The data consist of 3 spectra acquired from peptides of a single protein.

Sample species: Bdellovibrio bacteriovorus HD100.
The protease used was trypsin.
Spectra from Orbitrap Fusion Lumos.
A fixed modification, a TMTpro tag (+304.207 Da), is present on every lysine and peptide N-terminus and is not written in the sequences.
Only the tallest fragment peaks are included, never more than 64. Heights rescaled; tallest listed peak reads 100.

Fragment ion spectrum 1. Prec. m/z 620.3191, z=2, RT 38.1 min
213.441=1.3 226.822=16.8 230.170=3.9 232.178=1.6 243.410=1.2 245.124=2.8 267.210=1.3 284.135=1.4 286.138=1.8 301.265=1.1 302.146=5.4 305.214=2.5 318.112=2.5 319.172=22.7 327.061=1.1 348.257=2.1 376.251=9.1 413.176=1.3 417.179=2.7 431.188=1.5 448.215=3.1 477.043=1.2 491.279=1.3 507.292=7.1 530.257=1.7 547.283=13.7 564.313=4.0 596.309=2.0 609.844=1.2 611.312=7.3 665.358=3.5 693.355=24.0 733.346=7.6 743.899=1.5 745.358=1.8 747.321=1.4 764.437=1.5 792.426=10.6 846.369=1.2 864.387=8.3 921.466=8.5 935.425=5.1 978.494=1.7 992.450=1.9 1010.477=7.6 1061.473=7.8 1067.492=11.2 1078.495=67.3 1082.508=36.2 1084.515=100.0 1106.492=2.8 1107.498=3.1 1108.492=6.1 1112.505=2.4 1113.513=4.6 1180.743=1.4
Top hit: AMGEVEGSR - 99%
Peak identities: 245.124 [y2-NH3], 286.138 [int GEV], 302.146 [y3-NH3], 305.214 [cleaved tag], 318.112 [int MGE], 319.172 [y3], 348.257 [a1], 376.251 [b1], 417.179 [int MGEV], 431.188 [y4-NH3], 448.215 [y4], 507.292 [b2], 530.257 [y5-NH3], 547.283 [y5], 564.313 [b3], 611.312 [p-H2O 2+], 665.358 [a4], 693.355 [b4], 733.346 [y7], 792.426 [b5], 846.369 [y8-H2O], 864.387 [y8], 921.466 [b6], 978.494 [b7]

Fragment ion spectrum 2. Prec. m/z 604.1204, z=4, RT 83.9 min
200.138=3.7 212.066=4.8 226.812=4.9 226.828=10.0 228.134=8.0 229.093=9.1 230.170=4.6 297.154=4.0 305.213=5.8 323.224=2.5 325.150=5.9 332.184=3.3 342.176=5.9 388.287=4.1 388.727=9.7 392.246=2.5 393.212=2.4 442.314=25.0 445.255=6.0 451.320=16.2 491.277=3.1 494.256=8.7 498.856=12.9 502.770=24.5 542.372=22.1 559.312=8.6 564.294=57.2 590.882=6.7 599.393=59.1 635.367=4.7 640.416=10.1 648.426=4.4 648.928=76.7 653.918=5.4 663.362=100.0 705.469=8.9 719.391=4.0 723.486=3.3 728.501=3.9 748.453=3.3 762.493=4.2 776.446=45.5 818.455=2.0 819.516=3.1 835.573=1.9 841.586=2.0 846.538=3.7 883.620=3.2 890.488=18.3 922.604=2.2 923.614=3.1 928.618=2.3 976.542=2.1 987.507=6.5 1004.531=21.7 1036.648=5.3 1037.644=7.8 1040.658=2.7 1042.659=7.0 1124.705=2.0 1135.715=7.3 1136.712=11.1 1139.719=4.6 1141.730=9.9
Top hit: SGDVLNNIVNSIKK - 99%
Peak identities: 200.138 [int LN-CO], 228.134 [int LN], 229.093 [int NN], 305.213 [cleaved tag], 342.176 [int LNN], 392.246 [b1], 442.314 [y2 2+], 451.320 [y1], 498.856 [y3 2+], 542.372 [y4 2+], 564.294 [b3], 590.882 [y5-NH3 2+], 599.393 [y5 2+], 635.367 [a4], 640.416 [y6-NH3 2+], 648.928 [y6 2+], 663.362 [b4], 705.469 [y7 2+], 748.453 [a5], 762.493 [y8 2+], 776.446 [b5], 819.516 [y9 2+], 883.620 [y2], 890.488 [b6], 976.542 [a7], 987.507 [b7-NH3], 1004.531 [b7]

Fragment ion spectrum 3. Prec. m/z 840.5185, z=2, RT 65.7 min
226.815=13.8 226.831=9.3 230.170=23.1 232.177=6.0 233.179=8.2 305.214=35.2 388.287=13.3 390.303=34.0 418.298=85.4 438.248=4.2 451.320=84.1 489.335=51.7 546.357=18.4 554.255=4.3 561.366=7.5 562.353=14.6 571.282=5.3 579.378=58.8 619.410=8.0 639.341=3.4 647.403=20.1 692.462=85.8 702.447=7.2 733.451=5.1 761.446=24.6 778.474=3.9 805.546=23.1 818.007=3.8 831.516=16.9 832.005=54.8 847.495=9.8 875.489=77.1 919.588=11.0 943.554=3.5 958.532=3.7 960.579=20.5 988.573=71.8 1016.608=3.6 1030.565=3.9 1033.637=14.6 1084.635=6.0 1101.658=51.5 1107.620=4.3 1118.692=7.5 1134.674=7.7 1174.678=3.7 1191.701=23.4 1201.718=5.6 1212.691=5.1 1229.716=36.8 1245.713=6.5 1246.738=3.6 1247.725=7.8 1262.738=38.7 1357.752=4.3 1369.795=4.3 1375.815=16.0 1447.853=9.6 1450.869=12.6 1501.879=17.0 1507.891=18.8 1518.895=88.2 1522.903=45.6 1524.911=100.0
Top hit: LAGTNNILQK - 99%
Peak identities: 305.214 [cleaved tag], 390.303 [a1], 418.298 [b1], 451.320 [y1], 489.335 [b2], 546.357 [b3], 561.366 [y2-H2O], 562.353 [y2-NH3], 579.378 [y2], 619.410 [a4], 647.403 [b4], 692.462 [y3], 733.451 [a5], 761.446 [b5], 805.546 [y4], 831.516 [p-H2O 2+], 832.005 [p-NH3 2+], 847.495 [a6], 875.489 [b6], 919.588 [y5], 960.579 [a7], 988.573 [b7], 1016.608 [y6-NH3], 1033.637 [y6], 1084.635 [b8-NH3], 1101.658 [b8], 1134.674 [y7], 1174.678 [y8-NH3], 1191.701 [y8], 1201.718 [a9], 1212.691 [b9-NH3], 1229.716 [b9], 1245.713 [y9-NH3], 1262.738 [y9]

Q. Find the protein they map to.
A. Chemotaxis protein (Bd0663, Q6MQ24).

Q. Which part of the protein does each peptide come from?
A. AMGEVEGSR (56-64), LAGTNNILQK (179-188), SGDVLNNIVNSIKK (399-412).

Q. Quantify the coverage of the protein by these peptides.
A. 6% of the protein: 33 of 549 residues.